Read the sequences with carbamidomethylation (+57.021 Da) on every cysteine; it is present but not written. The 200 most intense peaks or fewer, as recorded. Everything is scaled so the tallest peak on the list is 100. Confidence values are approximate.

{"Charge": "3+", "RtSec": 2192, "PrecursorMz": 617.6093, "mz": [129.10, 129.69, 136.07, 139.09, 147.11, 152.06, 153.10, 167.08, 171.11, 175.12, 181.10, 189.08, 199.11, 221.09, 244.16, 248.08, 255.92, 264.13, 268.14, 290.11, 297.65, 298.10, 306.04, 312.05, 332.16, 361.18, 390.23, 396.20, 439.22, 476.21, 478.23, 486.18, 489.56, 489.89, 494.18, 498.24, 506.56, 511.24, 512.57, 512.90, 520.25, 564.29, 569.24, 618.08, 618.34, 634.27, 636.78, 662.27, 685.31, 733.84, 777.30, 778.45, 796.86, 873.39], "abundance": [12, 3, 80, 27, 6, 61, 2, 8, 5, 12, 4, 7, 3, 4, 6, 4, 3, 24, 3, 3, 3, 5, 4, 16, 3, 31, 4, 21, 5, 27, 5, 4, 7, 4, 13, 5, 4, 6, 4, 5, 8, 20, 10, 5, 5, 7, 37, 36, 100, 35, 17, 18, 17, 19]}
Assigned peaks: y1 +K = 147.11, y5 = 569.24, y13 2+ = 733.84, b2 +HC = 298.10, b4 +ST = 486.18, b6 +YQ = 777.30, y1-H2O = 129.10, y8-H3PO4 = 778.45
Best match: HCSTYQPTPPLS(ph)PASK
Conf.: 0.55
Other contenders: HCSTYQPTPPLSPAS(ph)K (0.30)
From protein: Sentrin-specific protease 6 (SENP6, Q9GZR1); Position in protein: 210-225; Neutral mass: 1849.806 Da

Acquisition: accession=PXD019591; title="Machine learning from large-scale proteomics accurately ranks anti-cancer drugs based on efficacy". Biological source: Homo sapiens. Sample conditions: material: cancer cell line. Enzyme: trypsin. Instrument used: Q Exactive Plus.